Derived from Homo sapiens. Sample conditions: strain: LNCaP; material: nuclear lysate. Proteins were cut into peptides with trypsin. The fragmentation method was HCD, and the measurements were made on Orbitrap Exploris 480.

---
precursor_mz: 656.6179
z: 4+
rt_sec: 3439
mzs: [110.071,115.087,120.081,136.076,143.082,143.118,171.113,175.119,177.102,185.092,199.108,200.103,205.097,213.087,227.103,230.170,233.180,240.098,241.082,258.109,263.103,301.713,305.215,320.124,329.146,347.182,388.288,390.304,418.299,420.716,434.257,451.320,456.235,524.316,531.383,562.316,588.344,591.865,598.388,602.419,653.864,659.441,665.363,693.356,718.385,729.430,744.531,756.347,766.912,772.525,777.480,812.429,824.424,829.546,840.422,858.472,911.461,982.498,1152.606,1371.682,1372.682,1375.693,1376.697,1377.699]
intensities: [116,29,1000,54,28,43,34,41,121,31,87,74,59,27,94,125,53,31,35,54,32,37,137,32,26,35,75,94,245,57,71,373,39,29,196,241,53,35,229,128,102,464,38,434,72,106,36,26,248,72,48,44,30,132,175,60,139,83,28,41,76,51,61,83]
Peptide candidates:
1. (tmtpro)-ILAGLGFDPEMQNRPTQK(tmtpro) (confident)
Theoretical neutral mass: 2622.4449 Da | Share of listed intensity explained: 58% | Cleavages seen: 14 of 17 | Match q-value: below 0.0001 | Protein match: ATP-binding cassette sub-family F member 1 (ABCF1, Q8NE71) | Protein's organism: Homo sapiens | Residues the ladder does not order: N13-R14, P15-Q17
Peak annotations: imm. F at 120.081 | b4+ at 659.441 | y1+ at 451.320 | y10++ at 766.912 | b1+ at 418.299 | b2+ at 531.383 | tag ion at 305.215 | b6+ at 829.546 | b3+ at 602.419 | internal GF-CO at 177.102 | y8++ at 653.864 | internal PE at 227.103 | a1+ at 390.304 | internal PT at 199.108 | b5+ at 772.525 | y9++ at 718.385 | internal GF at 205.097 | y7++ at 588.344 | y4+ at 777.480 | internal GL-CO at 143.118 | a5+ at 744.531 | internal GL at 171.113 | internal FD at 263.103 | internal GFD at 320.124 | internal DP-CO at 185.092 | y11++ at 824.424 | y6++ at 524.316 | internal DP at 213.087 | internal PEMQNR at 756.347